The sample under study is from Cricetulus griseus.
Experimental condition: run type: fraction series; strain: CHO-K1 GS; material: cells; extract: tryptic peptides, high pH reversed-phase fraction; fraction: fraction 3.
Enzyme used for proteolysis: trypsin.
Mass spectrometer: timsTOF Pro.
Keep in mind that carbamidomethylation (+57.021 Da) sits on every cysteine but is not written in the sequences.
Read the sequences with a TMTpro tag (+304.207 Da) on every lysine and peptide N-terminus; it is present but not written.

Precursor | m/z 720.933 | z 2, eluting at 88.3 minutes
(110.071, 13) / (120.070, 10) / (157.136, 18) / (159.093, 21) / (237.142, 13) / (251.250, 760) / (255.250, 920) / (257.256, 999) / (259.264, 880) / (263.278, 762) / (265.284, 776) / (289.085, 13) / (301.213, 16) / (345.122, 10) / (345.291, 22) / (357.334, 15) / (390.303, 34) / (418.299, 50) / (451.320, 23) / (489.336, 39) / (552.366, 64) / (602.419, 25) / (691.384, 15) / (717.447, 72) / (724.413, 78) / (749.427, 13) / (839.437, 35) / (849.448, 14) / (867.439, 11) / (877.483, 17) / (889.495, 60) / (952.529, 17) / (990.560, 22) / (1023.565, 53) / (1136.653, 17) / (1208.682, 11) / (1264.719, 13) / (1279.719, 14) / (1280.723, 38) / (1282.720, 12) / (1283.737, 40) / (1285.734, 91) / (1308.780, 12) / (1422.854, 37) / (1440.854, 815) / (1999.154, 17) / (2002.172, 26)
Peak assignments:
mz,ion
451.32,y1 +K
552.37,y2 +T
724.41,y4 +GD
839.44,y5 +D
952.53,y6 +L
1023.57,y7 +A
418.30,b1 +I
489.34,b2 +A
602.42,b3 +L
717.45,b4 +D
889.50,b6 +GD
390.30,a1
1440.85,precursor
Possible sequences:
* IALDGDTK - 90%
Theoretical neutral mass: 1439.8481 Da
Share of listed intensity explained: 19%
Measured neutral mass: 1439.851 Da